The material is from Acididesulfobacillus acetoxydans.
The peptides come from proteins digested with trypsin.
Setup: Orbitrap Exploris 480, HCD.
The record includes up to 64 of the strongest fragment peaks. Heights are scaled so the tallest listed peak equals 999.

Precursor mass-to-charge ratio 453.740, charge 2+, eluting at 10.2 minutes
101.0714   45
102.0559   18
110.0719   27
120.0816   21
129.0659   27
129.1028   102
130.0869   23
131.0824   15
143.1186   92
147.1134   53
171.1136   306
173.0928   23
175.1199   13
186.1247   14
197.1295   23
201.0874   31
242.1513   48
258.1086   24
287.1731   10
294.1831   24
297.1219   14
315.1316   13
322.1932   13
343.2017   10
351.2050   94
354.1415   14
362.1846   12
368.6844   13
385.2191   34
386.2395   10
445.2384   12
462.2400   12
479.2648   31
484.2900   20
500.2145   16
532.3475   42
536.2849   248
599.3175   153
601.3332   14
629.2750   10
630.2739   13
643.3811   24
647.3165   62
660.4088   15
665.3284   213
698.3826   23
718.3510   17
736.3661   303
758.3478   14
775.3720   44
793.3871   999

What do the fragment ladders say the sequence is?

A neutral mass of 905.465 Da follows from the precursor at m/z 453.740 with charge 2+.

The y-ion series, read from the C-terminus, with a start of 19.018 (water plus a proton):
y1 147.1134: +128.0956 = K
y2 294.1831: +147.0697 = F
y3 351.2050: +57.0219 = G
y4 479.2648: +128.0598 = Q
y5 536.2849: +57.0201 = G
y6 665.3284: +129.0435 = E
y7 736.3661: +71.0377 = A
y8 793.3871: +57.0210 = G
Delta (MH+ - last y): 113.09 = L/I

Stepping through the b ions from the N-terminus, beginning from a proton (1.007):
b2 171.1136: +170.1063 = a gap that could be A + V, or G + L/I
b3 242.1513: +71.0377 = A

The matched sequence, LGAEGQGFK, has a theoretical mass of 905.461 Da. The steps do not tell L from I, so the letters chosen there are not shown by the ladders.

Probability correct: 99%
Peak identities: 101.0714 is imm. Q, 102.0559 is imm. E, 120.0816 is imm. F, 129.0659 is int GA, 129.1028 is y1-H2O, 130.0869 is y1-NH3, 143.1186 is a2, 147.1134 is y1, 171.1136 is b2, 173.0928 is int AE-CO, 201.0874 is int AE, 242.1513 is b3, 258.1086 is int GAE, 294.1831 is y2, 297.1219 is int EGQ-H2O, 315.1316 is int EGQ, 351.2050 is y3, 368.6844 is y7++, 462.2400 is y4-NH3, 479.2648 is y4, 536.2849 is y5, 647.3165 is y6-H2O, 665.3284 is y6, 718.3510 is y7-H2O, 736.3661 is y7, 775.3720 is y8-H2O, 793.3871 is y8
Probable co-eluting peptide: RIDVDVQTGKVK, charge 3, m/z 453.27; its peaks: 385.2191 is b3, 484.2900 is b4, 532.3475 is y5, 599.3175 is b5, 660.4088 is y6, 698.3826 is b6